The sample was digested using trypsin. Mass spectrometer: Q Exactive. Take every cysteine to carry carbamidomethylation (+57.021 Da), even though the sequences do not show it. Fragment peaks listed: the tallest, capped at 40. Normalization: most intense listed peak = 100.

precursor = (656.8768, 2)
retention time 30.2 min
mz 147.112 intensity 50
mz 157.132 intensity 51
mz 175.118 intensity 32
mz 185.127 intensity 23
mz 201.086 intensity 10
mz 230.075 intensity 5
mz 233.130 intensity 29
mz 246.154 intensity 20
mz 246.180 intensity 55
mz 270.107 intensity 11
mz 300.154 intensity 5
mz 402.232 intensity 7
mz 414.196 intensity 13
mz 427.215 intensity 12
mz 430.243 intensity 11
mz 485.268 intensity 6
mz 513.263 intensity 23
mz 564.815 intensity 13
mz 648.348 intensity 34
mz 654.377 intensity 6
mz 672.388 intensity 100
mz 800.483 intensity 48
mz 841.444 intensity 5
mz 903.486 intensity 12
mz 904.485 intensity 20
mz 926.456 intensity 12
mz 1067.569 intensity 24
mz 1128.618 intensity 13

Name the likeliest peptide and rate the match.
ALDNVKPSIEVK
Match probability: 0.99

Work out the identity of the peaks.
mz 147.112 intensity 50 y1
mz 157.132 intensity 51 a2
mz 175.118 intensity 32 n/a
mz 185.127 intensity 23 b2
mz 201.086 intensity 10 n/a
mz 230.075 intensity 5 internal-DN
mz 233.130 intensity 29 n/a
mz 246.154 intensity 20 n/a
mz 246.180 intensity 55 y2
mz 270.107 intensity 11 n/a
mz 300.154 intensity 5 b3
mz 402.232 intensity 7 n/a
mz 414.196 intensity 13 b4
mz 427.215 intensity 12 internal-PSIE
mz 430.243 intensity 11 n/a
mz 485.268 intensity 6 a5
mz 513.263 intensity 23 b5
mz 564.815 intensity 13 y10^2
mz 648.348 intensity 34 n/a
mz 654.377 intensity 6 y6-H2O
mz 672.388 intensity 100 y6
mz 800.483 intensity 48 y7
mz 841.444 intensity 5 n/a
mz 903.486 intensity 12 n/a
mz 904.485 intensity 20 n/a
mz 926.456 intensity 12 n/a
mz 1067.569 intensity 24 b10
mz 1128.618 intensity 13 y10

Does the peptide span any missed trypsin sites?
None.

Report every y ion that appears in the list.
y1, y2, y6, y7 and y10.

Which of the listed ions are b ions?
b2, b3, b4, b5 and b10.

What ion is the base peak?
Identity of m/z 672.388: y6 - the last 6 residues (PSIEVK), charge 1+.